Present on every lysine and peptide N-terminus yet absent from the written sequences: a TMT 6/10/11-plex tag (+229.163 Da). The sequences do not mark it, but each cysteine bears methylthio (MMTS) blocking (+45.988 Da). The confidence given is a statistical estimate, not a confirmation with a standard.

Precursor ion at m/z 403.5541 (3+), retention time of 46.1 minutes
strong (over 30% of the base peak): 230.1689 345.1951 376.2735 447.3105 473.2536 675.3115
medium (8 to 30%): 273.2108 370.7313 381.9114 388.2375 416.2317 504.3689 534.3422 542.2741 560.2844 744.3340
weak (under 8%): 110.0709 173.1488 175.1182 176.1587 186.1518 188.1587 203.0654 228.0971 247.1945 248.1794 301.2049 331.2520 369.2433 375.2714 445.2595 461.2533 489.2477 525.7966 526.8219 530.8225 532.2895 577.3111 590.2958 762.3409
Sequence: DAGSDSAK (99%)
PTMs: only the fixed ones
Molecular formula: C44[13C]8H87N11[15N]2O19
Calculated monoisotopic mass: 1207.6450 Da
Share of listed intensity explained: 74%
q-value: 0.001
Protein match: Protein disulfide-isomerase (P4hb, P04785)
Position in protein: 165-172
Protein's organism: Rattus norvegicus
Neutral mass: 1207.640 Da
Peak labels: 203.07 int SD, 230.17 cleaved tag, 345.20 b1, 376.27 y1, 388.24 a2, 416.23 b2, 445.26 a3, 447.31 y2, 473.25 b3, 532.29 a4, 534.34 y3, 542.27 b4-H2O, 560.28 b4, 675.31 b5, 744.33 b6-H2O, 762.34 b6

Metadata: The study covers Mus musculus and Rattus norvegicus. enzyme=trypsin. Measured on Q Exactive HF.